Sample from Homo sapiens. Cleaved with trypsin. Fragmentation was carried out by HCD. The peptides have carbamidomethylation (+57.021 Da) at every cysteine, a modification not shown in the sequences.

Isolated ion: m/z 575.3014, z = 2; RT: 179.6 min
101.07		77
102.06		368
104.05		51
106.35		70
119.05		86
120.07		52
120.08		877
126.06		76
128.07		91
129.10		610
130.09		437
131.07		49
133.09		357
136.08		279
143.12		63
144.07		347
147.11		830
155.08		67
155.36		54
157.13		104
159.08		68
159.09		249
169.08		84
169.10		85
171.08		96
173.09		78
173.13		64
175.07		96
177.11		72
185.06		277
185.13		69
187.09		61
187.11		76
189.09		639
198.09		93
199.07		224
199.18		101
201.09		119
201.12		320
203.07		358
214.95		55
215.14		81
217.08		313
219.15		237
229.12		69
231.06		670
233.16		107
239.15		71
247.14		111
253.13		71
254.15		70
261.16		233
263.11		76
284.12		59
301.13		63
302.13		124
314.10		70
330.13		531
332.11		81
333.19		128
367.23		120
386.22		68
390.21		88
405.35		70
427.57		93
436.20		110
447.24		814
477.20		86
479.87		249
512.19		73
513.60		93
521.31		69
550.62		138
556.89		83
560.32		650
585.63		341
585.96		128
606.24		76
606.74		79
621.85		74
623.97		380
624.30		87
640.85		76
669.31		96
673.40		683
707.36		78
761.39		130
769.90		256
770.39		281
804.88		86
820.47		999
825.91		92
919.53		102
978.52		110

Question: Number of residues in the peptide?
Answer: Its length is 10 residues.

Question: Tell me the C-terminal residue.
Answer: K = lysine.

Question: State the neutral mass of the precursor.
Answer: 1148.588 Da [(m/z − 1.00728) × 2].

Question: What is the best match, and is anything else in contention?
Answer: {"DDVFIIGGWK": "99%"}

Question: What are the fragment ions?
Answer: 120.08 is immonium F | 129.10 is y1-H2O | 130.09 is y1-NH3 | 147.11 is y1 | 159.09 is immonium W | 203.07 is a2 | 219.15 is internal-VF-CO | 231.06 is b2 | 233.16 is internal-FI-CO | 247.14 is internal-VF | 261.16 is internal-FI | 301.13 is internal-GGW | 302.13 is a3 | 330.13 is b3 | 333.19 is y2 | 390.21 is y3 | 447.24 is y4 | 477.20 is b4 | 560.32 is y5 | 673.40 is y6 | 820.47 is y7 | 919.53 is y8

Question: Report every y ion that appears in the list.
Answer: y1, y2, y3, y4, y5, y6, y7 and y8.

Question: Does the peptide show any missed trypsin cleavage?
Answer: No missed sites.